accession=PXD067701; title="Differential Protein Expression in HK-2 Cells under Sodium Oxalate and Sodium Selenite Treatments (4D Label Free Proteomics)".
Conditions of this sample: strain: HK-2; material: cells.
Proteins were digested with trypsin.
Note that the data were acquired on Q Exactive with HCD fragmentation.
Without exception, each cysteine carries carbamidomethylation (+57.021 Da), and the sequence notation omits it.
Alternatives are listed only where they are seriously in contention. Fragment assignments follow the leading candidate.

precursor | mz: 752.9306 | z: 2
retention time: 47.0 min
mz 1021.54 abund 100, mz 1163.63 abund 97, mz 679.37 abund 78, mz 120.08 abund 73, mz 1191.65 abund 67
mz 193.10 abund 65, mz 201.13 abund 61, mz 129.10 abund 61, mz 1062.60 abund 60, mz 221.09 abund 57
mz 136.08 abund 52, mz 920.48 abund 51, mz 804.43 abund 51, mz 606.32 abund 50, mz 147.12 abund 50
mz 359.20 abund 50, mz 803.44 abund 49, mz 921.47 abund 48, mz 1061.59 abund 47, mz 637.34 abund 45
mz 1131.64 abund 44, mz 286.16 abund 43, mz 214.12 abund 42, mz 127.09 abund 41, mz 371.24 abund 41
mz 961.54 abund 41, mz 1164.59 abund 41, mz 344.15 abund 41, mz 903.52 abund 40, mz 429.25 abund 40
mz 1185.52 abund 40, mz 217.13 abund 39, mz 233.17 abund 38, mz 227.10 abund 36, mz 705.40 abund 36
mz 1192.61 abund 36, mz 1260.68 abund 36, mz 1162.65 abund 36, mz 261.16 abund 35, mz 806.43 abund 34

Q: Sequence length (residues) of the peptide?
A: Residue count: 15.

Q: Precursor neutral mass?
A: First m/z − 1.00728, then × 2: 1503.847 Da.

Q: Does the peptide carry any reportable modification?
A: Negative.

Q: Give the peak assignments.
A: {"606.32": "y6+", "705.40": "y7+", "806.43": "y8+", "920.48": "y9+", "1021.54": "y10+", "1191.65": "y12+", "371.24": "b4+", "637.34": "y13-NH3++"}

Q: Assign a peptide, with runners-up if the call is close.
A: {"LTVGITNTVGSSISR": 0.99}

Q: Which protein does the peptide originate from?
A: Glutamine--fructose-6-phosphate aminotransferase [isomerizing] 1 (GFPT1, Q06210), residues 460 to 474.

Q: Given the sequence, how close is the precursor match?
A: Theoretical m/z = 752.9201, thus error = +13.9 ppm.

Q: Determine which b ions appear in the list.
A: b4.

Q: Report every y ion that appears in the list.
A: y6, y7, y8, y9, y10 and y12.